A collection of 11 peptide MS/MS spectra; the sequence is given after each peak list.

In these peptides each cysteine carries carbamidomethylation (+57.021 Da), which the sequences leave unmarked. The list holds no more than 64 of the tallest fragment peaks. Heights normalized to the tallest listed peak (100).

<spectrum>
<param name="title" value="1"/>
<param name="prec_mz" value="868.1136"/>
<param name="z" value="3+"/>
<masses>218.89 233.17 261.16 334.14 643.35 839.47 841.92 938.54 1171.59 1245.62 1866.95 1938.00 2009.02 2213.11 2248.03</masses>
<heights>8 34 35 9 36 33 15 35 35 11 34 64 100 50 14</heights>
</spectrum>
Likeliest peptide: LFEGFAAALASGREEDVPVPATQAR
Estimated confidence: 0.90
PTMs: none
Elemental formula: C115H180N32O37
Bonds covered: 9 of 24
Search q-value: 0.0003
Stretches of unproven order: L1-F2, G4-F5, A8-L9, A10-D16, P18-V19, P20-R25
Ions assigned: 2009.02: y20; 1938.00: y19; 2213.11: y22; 643.35: y6; 938.54: y9; 261.16: b2; 1171.59: y23++; 233.17: a2; 1866.95: y18; 839.47: y8; 841.92: y16++; 334.14: FEG internal

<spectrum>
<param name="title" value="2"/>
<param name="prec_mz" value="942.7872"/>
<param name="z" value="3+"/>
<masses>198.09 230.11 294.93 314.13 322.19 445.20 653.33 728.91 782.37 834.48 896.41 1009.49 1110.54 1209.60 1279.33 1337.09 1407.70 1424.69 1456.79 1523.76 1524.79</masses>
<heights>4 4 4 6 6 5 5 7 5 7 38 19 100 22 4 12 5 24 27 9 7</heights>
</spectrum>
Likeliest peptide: SAAQSSTQTNNGGVVNTVTLNETTEFR
Estimated confidence: 0.90
PTMs: none
Elemental formula: C115H188N36O47
Bonds covered: 11 of 26
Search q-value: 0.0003
Stretches of unproven order: S1-A3, Q4-S5, S6-V14, N16-T17, T23-E25, F26-R27
Ions assigned: 1110.54: y9; 896.41: y7; 1424.69: y12; 1209.60: y10; 1009.49: y8; 1523.76: y13; 322.19: y2; 782.37: y6; 653.33: y5; 445.20: b5; 1407.70: y12-NH3; 230.11: b3

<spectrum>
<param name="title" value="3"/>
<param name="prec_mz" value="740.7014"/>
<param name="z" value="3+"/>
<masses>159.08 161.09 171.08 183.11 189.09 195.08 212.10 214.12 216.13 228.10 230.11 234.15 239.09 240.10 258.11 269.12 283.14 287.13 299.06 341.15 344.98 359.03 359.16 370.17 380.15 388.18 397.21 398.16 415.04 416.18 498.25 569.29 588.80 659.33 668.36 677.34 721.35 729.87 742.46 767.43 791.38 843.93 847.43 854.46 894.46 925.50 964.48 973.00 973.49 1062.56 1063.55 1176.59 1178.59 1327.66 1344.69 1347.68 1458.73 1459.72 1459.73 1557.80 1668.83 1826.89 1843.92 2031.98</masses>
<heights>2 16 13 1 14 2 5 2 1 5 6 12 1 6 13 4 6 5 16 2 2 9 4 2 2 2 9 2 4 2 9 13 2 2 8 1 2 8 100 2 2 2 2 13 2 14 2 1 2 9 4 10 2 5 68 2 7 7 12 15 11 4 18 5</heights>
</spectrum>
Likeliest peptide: TSSTGTQVNPANHASVVATYSK
Estimated confidence: 0.99
PTMs: none
Elemental formula: C93H150N28O35
Bonds covered: 16 of 21
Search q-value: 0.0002
Stretches of unproven order: T1-S2, G5-Q7, P10-A11, S21-K22
Ions assigned: 1344.69: y13; 1843.92: y18; 161.09: a2; 1557.80: y15; 189.09: b2; 925.50: y9; 171.08: b2-H2O; 258.11: b3-H2O; 854.46: y8; 569.29: y5; 234.15: y2; 1668.83: y16-NH3; 1176.59: y11; 1062.56: y10; 498.25: y4; 397.21: y3; 729.87: y14++; 668.36: y6; 1458.73: y14; 230.11: TQ internal; 283.14: NPA internal; 212.10: NP internal; 1327.66: y13-NH3; 2031.98: y20; 287.13: GTQ internal; 269.12: GTQ-H2O internal; 1826.89: y18-NH3; 359.16: b4-H2O; 767.43: y7; 721.35: y14-NH3++; 159.08: TG internal; 214.12: VN internal; 388.18: TGTQ internal; 964.48: y19-NH3++; 588.80: y11++; 416.18: b5-H2O; 216.13: y2-H2O; 973.00: y19++

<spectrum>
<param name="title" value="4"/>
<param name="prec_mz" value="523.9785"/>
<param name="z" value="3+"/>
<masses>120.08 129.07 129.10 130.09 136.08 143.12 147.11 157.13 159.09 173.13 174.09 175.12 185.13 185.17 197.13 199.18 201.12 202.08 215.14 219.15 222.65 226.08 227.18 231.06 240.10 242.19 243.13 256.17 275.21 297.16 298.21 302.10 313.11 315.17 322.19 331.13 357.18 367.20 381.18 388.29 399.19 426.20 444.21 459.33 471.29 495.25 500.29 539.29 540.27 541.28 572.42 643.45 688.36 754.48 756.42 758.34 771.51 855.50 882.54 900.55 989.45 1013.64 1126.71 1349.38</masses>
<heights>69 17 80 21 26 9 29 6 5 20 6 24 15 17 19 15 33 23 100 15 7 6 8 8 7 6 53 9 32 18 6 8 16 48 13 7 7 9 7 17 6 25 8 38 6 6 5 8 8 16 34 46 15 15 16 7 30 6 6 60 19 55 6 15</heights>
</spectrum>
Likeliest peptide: LENSLLEQALALKK
Estimated confidence: 0.99
PTMs: none
Elemental formula: C70H124N18O22
Bonds covered: 12 of 13
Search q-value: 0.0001
Stretches of unproven order: L1-E2
Ions assigned: 215.14: a2; 129.10: y1-H2O; 900.55: y8; 1013.64: y9; 243.13: b2; 315.17: NSL internal; 643.45: y6; 459.33: y4; 572.42: y5; 201.12: SL internal; 275.21: y2; 771.51: y7; 147.11: y1; 426.20: b4-H2O; 202.08: NS internal; 130.09: y1-NH3; 173.13: SL-CO internal; 297.16: NSL-H2O internal; 388.29: y3; 313.11: ENS-H2O internal; 754.48: y7-NH3; 199.18: LL-CO internal; 185.13: AL internal; 256.17: ALA internal; 539.29: b5-H2O; 444.21: b4; 227.18: LL internal; 540.27: b5-NH3; 331.13: ENS internal; 357.18: b3; 174.09: NS-CO internal; 1126.71: y10; 882.54: y8-H2O; 157.13: AL-CO internal; 298.21: LAL internal; 242.19: LK internal

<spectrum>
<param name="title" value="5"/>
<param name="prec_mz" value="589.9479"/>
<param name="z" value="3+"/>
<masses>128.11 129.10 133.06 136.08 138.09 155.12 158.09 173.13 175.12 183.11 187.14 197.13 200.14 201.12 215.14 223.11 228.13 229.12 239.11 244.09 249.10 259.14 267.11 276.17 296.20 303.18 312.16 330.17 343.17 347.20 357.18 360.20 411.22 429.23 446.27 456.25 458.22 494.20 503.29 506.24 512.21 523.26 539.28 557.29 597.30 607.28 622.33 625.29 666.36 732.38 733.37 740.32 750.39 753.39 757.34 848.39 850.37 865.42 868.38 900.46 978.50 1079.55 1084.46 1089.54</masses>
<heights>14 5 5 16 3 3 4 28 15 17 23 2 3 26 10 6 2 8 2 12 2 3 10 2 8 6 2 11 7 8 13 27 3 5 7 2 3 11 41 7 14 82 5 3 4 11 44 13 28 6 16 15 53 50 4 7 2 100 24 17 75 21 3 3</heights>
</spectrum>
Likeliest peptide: HETGSIDQFSYGVATR
Estimated confidence: 0.99
PTMs: none
Elemental formula: C76H114N22O27
Bonds covered: 12 of 15
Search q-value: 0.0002
Stretches of unproven order: H1-E2, T3-S5
Ions assigned: 753.39: y7; 503.29: y5; 666.36: y6; 868.38: b8; 900.46: y8; 136.08: imm. Y; 175.12: y1; 740.32: b7; 512.21: b5; 625.29: b6; 357.18: IDQ internal; 494.20: b5-H2O; 607.28: b6-H2O; 267.11: b2; 347.20: y3; 446.27: y4; 158.09: y1-NH3; 597.30: a6; 259.14: y2-NH3; 850.37: b8-H2O; 239.11: a2; 276.17: y2; 249.10: b2-H2O; 228.13: GVA internal

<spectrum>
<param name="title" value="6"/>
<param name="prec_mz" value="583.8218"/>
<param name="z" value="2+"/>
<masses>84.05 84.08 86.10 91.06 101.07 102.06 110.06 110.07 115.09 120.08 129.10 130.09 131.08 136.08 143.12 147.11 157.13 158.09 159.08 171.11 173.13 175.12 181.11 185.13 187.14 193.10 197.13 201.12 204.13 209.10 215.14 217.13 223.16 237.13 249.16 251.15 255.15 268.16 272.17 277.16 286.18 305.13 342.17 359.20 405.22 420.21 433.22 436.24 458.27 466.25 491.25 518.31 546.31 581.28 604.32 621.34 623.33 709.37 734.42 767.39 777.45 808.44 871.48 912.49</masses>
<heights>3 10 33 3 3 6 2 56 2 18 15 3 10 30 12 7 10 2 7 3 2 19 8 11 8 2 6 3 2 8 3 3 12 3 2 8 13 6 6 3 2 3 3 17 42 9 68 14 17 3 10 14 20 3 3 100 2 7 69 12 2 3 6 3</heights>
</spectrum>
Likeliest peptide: (-17.03)-QLAHIYVSPR
Estimated confidence: 0.99
PTMs: cyclisation to pyroglutamate on the N-terminus
Elemental formula: C54H83N15O14
Bonds covered: 7 of 9
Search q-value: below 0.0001
Stretches of unproven order: Q1-A3
Ions assigned: 621.34: y5; 734.42: y6; 433.22: b4; 110.07: imm. H; 405.22: a4; 86.10: imm. L/I; 136.08: imm. Y; 546.31: b5; 175.12: y1; 458.27: y4; 359.20: y3; 436.24: y7++; 518.31: a5; 255.15: y2-NH3; 223.16: HI-CO internal; 185.13: LA internal; 157.13: LA-CO internal; 209.10: AH internal; 181.11: AH-CO internal; 251.15: HI internal; 709.37: b6; 272.17: y2; 871.48: y7; 197.13: a2; 268.16: a3; 84.05: a1; 342.17: y3-NH3; 101.07: imm. Q; 277.16: IY internal; 808.44: b7; 158.09: y1-NH3; 249.16: IY-CO internal

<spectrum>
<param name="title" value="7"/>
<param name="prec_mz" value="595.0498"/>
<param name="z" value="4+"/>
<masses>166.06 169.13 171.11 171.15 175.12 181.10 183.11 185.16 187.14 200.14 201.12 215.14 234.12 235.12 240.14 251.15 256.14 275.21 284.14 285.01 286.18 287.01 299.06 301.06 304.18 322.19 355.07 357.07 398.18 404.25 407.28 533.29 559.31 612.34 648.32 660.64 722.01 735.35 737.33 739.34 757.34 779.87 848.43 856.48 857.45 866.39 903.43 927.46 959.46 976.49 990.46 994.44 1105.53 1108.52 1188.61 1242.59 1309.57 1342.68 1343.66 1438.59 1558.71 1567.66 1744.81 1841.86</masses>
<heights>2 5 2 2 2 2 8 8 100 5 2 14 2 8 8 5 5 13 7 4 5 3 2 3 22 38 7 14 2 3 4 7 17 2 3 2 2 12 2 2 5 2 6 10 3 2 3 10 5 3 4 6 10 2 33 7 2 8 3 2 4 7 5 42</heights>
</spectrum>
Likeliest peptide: TLAIHPWNTTHEQLSDEEKK
Estimated confidence: 0.99
PTMs: none
Elemental formula: C104H161N29O35
Bonds covered: 15 of 19
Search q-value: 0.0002
Stretches of unproven order: T1-L2, I4-H5, N8-T9
Ions assigned: 187.14: a2; 1841.86: y15; 322.19: AIH internal; 215.14: b2; 275.21: y2; 735.35: y6; 1105.53: y9; 235.12: HP internal; 183.11: LS-H2O internal; 533.29: y4; 284.14: PW internal; 1242.59: y10; 848.43: y7; 256.14: PW-CO internal; 1744.81: y14; 959.46: y8-NH3; 251.15: IH internal; 286.18: b3; 1558.71: y13; 404.25: y3; 976.49: y8; 648.32: y5; 1343.66: y11; 737.33: PWNTTH internal; 398.18: PWN internal; 201.12: LS internal; 779.87: y13++

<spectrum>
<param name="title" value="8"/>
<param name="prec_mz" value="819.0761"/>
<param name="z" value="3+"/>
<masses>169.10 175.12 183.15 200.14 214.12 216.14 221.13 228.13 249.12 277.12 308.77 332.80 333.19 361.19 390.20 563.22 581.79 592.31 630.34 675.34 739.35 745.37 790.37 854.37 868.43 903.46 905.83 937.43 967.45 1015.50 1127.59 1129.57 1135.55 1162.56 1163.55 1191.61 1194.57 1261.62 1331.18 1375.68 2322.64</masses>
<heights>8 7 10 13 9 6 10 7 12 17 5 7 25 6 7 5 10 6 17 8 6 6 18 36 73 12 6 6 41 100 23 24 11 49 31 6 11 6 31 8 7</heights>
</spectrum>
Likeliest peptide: RPGQLSNDFFVNLLDM(+15.99)STAWK
Estimated confidence: 0.99
PTMs: oxidation on M16
Elemental formula: C110H167N29O33S
Bonds covered: 10 of 20
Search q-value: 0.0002
Stretches of unproven order: R1-D8, S17-A19, W20-K21
Ions assigned: 1015.50: b9; 868.43: b8; 1162.56: b10; 967.45: y8; 854.37: y7; 333.19: y2; 790.37: y7-CH4SO; 200.14: NL-CO internal; 903.46: y8-CH4SO; 1194.57: y10; 581.79: b10++; 214.12: VN internal; 1375.68: b12; 228.13: NL internal; 1261.62: b11; 592.31: y5; 739.35: y6

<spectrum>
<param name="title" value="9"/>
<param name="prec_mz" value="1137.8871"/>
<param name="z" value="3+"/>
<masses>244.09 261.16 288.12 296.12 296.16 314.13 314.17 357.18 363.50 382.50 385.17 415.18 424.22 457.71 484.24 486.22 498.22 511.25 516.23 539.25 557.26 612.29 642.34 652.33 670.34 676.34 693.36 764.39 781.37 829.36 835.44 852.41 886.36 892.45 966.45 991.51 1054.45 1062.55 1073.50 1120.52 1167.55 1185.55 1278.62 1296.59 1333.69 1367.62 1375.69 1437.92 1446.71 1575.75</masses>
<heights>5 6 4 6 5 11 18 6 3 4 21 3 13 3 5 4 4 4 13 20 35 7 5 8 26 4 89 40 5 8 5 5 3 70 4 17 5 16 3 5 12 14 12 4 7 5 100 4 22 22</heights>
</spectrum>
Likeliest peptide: EAIAGDLPSTETPTDGPAIEAPSEAVGAAPTAYNK
Estimated confidence: 0.90
PTMs: none
Elemental formula: C147H231N37O56
Bonds covered: 16 of 34
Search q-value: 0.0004
Stretches of unproven order: E1-I3, A4-D6, P8-T12, P13-I19, S23-E24, P30-A32, N34-K35
Ions assigned: 1375.69: y14; 693.36: y6; 892.45: y9; 764.39: y7; 557.26: b6; 670.34: b7; 1446.71: y15; 1575.75: y16; 385.17: EAPS internal; 539.25: b6-H2O; 314.17: b3; 991.51: y10; 1062.55: y11; 1185.55: b12; 424.22: y3; 516.23: PSTET internal; 1167.55: b12-H2O; 1278.62: y13; 314.13: PTD internal; 652.33: b7-H2O; 357.18: IAGD internal; 261.16: y2; 296.12: PTD-H2O internal; 244.09: AGD internal; 835.44: y8; 296.16: b3-H2O; 484.24: PSEAV internal; 642.34: a7; 676.34: y6-NH3; 288.12: SEA internal; 415.18: PSTE internal

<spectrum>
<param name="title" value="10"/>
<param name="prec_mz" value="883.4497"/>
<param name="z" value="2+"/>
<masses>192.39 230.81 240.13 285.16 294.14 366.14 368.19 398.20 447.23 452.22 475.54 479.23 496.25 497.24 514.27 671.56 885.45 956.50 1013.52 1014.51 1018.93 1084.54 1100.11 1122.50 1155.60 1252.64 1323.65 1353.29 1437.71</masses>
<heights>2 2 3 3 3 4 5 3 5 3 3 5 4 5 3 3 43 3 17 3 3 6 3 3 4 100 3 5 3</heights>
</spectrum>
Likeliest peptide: GTGLNAPAAGAPQNVGSQR
Estimated confidence: 0.90
PTMs: none
Elemental formula: C72H120N26O26
Bonds covered: 8 of 18
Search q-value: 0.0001
Stretches of unproven order: G1-L4, N5-A6, P12-V15, G16-R19
Ions assigned: 1252.64: y13; 885.45: y8; 1013.52: y10; 1084.54: y11; 447.23: y4; 497.24: b6-NH3; 368.19: PAAGA internal; 1155.60: y12; 496.25: b6-H2O; 514.27: b6; 956.50: y9; 1437.71: y15; 240.13: APA internal; 285.16: GLN internal

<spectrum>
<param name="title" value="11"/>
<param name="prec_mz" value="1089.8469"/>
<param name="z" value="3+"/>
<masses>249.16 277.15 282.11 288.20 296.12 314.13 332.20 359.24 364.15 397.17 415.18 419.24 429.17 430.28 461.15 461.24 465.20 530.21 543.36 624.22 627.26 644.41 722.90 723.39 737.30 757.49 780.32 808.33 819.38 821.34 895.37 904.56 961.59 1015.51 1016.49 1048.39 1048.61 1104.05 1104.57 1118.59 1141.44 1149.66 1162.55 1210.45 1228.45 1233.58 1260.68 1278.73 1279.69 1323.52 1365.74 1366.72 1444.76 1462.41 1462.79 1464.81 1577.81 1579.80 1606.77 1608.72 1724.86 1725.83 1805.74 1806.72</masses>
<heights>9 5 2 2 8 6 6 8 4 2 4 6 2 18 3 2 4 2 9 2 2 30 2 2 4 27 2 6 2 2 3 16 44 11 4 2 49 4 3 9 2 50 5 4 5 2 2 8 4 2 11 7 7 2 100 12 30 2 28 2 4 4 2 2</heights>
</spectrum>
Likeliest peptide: LYSEEDASMDSLTTFDPSETSGFITIAAIR
Estimated confidence: 0.99
PTMs: none
Elemental formula: C142H219N33O53S
Bonds covered: 19 of 29
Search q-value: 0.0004
Stretches of unproven order: L1-Y2, S3-D6, M9-D10, L12-F15, S18-E19, I29-R30
Ions assigned: 1462.79: y14; 1149.66: y11; 1048.61: y10; 961.59: y9; 644.41: y6; 1577.81: y15; 757.49: y7; 430.28: y4; 904.56: y8; 1365.74: y13; 543.36: y5; 249.16: a2; 359.24: y3; 296.12: PSE-H2O internal; 808.33: b7; 314.13: PSE internal; 277.15: b2; 1228.45: b11; 415.18: PSET internal; 364.15: TFD internal; 737.30: b6; 1210.45: b11-H2O; 465.20: TTFD internal; 895.37: b8; 461.15: SEED internal; 723.39: y14-NH3++; 288.20: y2; 1805.74: b16; 1141.44: b10; 722.90: y14-H2O++

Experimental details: The specimen is from Verticillium dahliae JR2. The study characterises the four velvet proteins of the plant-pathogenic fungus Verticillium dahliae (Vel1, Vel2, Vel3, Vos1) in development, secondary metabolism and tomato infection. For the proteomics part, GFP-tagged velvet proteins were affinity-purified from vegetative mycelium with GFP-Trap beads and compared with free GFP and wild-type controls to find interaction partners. The proteins had been digested by trypsin. The instrument in this experiment was Q Exactive HF. Fragments with a clear isotope pattern were recalculated as singly charged ions.